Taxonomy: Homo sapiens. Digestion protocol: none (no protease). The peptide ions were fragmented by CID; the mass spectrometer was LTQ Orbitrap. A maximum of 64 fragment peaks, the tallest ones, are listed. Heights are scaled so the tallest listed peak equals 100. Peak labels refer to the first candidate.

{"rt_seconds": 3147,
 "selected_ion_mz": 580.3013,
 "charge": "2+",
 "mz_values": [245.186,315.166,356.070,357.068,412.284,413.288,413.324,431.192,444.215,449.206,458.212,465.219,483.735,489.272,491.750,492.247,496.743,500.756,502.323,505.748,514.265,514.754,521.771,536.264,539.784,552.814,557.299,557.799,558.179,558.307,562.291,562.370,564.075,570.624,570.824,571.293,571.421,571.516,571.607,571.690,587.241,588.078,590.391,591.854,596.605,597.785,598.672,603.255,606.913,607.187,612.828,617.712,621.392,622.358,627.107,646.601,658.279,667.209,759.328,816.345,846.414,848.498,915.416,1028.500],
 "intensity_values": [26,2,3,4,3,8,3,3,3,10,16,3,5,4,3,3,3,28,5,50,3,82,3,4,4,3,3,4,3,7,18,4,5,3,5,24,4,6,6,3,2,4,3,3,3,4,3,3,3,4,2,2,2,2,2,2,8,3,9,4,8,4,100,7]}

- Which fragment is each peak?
  245.19 = y2 | 502.32 = y5 | 587.24 = b5 | 658.28 = b6 | 759.33 = b7 | 816.35 = b8 | 915.42 = b9 | 458.21 = b9++ | 1028.50 = b10 | 514.75 = b10++ | 449.21 = b9-H2O++ | 505.75 = b10-H2O++ | 571.29 = prec-H2O++

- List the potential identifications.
  GEDREATGVLL (99%)

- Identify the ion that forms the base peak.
  It is b9 at m/z 915.416: the first 9 residues (GEDREATGV), charge 1+.

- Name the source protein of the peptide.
  Transcription elongation factor SPT5 (SUPT5H, O00267), residues 1046 to 1056.

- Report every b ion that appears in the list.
  b5, b6, b7, b8, b9 and b10.